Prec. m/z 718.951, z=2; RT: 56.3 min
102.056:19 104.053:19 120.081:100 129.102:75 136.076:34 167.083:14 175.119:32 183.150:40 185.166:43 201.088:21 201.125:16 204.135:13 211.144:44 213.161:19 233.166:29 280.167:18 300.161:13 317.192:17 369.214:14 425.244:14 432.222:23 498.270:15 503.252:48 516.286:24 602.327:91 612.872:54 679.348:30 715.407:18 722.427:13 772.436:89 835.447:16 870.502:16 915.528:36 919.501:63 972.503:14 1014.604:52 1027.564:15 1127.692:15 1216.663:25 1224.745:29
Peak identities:
- 204.14: y2
- 915.53: y8
- 1014.60: y9
- 1127.69: y10
- 1224.75: y11
- 612.87: y11^2
- 213.16: b2
- 129.10: y1-18
- 185.17: a2
- 425.24: PLVD internal
Candidate peptides:
  VLPLVDLALWLGK [high]
Modified residues: none; Chemical formula: C71H117N15O16; Share of listed intensity explained: 27%; Neutral mass: 1435.887 Da; Residues the ladder does not order: V1-L2, D6-L11, G12-K13

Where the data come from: The study covers Nitratidesulfovibrio vulgaris str. Hildenborough and Methanococcus maripaludis S2. The sample: material: whole cells; medium: CCMA medium, anaerobic, 37 °C; time: stationary phase. The peptides result from digestion with trypsin. Spectra from Orbitrap Exploris 480, fragmentation method HCD.